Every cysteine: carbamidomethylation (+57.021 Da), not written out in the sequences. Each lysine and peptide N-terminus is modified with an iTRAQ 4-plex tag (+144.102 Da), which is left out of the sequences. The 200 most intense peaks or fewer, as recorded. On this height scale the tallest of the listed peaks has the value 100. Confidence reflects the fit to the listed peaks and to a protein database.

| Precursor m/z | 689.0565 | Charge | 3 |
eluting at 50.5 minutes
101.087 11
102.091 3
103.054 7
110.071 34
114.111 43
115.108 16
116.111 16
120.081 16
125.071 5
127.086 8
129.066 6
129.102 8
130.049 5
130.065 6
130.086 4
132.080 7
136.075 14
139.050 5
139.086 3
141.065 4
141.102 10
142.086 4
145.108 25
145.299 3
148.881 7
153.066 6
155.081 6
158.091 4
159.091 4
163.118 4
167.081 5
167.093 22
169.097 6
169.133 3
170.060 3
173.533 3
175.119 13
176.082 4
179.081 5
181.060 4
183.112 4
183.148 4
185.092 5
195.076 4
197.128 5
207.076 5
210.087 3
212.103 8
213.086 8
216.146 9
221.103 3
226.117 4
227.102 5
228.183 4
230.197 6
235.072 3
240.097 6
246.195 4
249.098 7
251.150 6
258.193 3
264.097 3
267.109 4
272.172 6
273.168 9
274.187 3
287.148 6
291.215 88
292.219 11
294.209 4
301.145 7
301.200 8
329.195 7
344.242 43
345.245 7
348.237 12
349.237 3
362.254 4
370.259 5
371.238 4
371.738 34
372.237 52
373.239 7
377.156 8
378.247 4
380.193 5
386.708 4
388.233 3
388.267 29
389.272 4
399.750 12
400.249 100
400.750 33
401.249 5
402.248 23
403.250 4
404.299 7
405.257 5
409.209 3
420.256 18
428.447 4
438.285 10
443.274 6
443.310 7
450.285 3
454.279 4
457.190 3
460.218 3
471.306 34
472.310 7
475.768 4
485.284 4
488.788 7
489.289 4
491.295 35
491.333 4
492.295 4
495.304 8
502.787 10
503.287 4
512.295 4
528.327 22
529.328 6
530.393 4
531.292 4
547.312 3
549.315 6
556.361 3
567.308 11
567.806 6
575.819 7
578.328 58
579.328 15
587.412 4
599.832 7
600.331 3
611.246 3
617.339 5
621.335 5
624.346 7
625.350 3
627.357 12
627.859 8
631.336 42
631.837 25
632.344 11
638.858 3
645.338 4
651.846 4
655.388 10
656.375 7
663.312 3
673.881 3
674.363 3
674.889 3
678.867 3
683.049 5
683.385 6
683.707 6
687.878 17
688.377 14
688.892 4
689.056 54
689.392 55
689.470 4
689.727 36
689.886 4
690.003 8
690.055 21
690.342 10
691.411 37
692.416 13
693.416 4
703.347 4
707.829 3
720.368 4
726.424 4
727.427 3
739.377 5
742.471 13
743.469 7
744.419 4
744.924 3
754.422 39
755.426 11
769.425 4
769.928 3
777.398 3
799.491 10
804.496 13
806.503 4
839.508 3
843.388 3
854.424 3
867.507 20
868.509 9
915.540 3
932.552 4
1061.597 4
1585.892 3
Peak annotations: 110.071 (imm H) | 114.111 (reporter) | 115.108 (reporter) | 116.111 (reporter) | 127.086 (internal GP-CO) | 145.108 (intact tag) | 155.081 (internal GP) | 216.146 (b1) | 227.102 (internal PE) | 249.098 (internal HE-H2O) | 251.150 (internal LH) | 267.109 (internal HE) | 273.168 (b2) | 274.187 (y1-NH3) | 291.215 (y1) | 292.219 (y1 isotope) | 344.242 (a3) | 345.245 (a3 isotope) | 372.237 (b3) | 373.239 (b3 isotope) | 380.193 (internal ELH) | 402.248 (y2-H2O) | 403.250 (y2-H2O isotope) | 420.256 (y2) | 443.310 (a4) | 471.306 (b4) | 472.310 (b4 isotope) | 491.295 (y3) | 492.295 (y3 isotope) | 502.787 (b9++) | 503.287 (b9++ isotope) | 528.327 (b5) | 529.328 (b5 isotope) | 567.308 (b10++) | 567.806 (b10++ isotope) | 578.328 (y4) | 579.328 (y4 isotope) | 599.832 (y9++) | 600.331 (y9++ isotope) | 617.339 (y16+++) | 631.336 (b11++) | 631.837 (b11++ isotope) | 632.344 (b11++ 2nd isotope) | 656.375 (y10++) | 683.049 (parent-H2O+++) | 683.385 (parent-H2O+++ isotope) | 689.056 (parent+++) | 689.392 (parent+++ isotope) | 689.727 (parent+++ 2nd isotope) | 690.055 (parent+++ 3rd isotope) | 691.411 (y5) | 692.416 (y5 isotope) | 693.416 (y5 2nd isotope) | 726.424 (a7) | 727.427 (a7 isotope) | 744.419 (b13++) | 744.924 (b13++ isotope) | 754.422 (b7) | 755.426 (b7 isotope) | 769.425 (y12++) | 769.928 (y12++ isotope) | 804.496 (y6) | 839.508 (a8) | 867.507 (b8) | 868.509 (b8 isotope) | 932.552 (y7) | 1061.597 (y8)
Leading candidate: AGVVGPELHEQLLSAEK (99%)
Mods: only the fixed ones; Calculated monoisotopic mass: 2064.1459 Da; Precursor mass error: +0.9 ppm; Cleavages seen: 15 of 16; Source protein: Plectin (PLEC, Q15149); Position in protein: 3552-3568; Residues the ladder does not order: P6-E7

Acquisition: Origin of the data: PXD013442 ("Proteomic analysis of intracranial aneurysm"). The biological material was derived from Homo sapiens. Experimental condition: material: brain vessel tissue; groups in itraq mix: control and three intracranial aneurysm subgroups (pooled). The proteins had been digested by trypsin. Tandem mass spectra were obtained on LTQ Orbitrap by means of HCD fragmentation.